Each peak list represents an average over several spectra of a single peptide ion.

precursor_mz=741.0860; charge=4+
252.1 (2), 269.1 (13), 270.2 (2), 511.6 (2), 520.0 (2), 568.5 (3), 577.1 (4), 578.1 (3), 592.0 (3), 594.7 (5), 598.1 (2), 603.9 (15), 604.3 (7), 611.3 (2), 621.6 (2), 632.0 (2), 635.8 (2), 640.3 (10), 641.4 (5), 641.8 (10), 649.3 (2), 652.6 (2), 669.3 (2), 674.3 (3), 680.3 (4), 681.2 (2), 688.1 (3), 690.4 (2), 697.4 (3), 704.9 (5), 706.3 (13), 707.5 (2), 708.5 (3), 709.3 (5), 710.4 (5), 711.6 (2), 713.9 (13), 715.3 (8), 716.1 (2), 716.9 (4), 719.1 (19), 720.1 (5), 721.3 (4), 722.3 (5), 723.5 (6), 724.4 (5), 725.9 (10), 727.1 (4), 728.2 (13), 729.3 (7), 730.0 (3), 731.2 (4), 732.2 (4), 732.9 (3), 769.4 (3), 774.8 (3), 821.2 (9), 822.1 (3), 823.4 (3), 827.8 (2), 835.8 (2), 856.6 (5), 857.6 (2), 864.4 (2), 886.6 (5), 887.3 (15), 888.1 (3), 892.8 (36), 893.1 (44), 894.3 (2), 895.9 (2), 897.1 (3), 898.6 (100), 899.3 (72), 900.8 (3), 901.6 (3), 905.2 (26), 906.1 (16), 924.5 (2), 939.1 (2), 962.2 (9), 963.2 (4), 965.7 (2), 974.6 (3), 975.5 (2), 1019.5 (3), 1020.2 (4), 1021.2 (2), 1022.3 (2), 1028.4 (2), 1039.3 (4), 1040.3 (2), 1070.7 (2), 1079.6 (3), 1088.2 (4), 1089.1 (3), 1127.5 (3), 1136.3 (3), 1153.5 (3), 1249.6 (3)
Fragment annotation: 640.3 -> y6 | 821.2 -> y14²⁺ | 905.2 -> y16²⁺ | 603.9 -> y16³⁺ | 962.2 -> y17²⁺ | 641.8 -> y17³⁺ | 713.9 -> y19³⁺ | 898.6 -> y25³⁺ | 269.1 -> b2 | 709.3 -> b6 | 823.4 -> b8 | 924.5 -> b9 | 1153.5 -> b11 | 725.9 -> b14-H2O²⁺ or b20³⁺ | 892.8 -> y25-H2O³⁺ or y25-NH3³⁺ | 641.4 -> y6+i
Likeliest peptide: MHPVEDGGTDNPAFNHVELNFPDHSGK (0.99)
Modified residues: none
Intensity explained: 38%
Backbone bonds with an ion: 8 of 26
Order not shown by the fragments: M1-H2, P3-D6, P12-A13, F14-F21, P22-K27

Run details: Derived from Rattus norvegicus. The fragmentation method was CID. Fragments were measured at unit resolution, so match them within 0.5 m/z.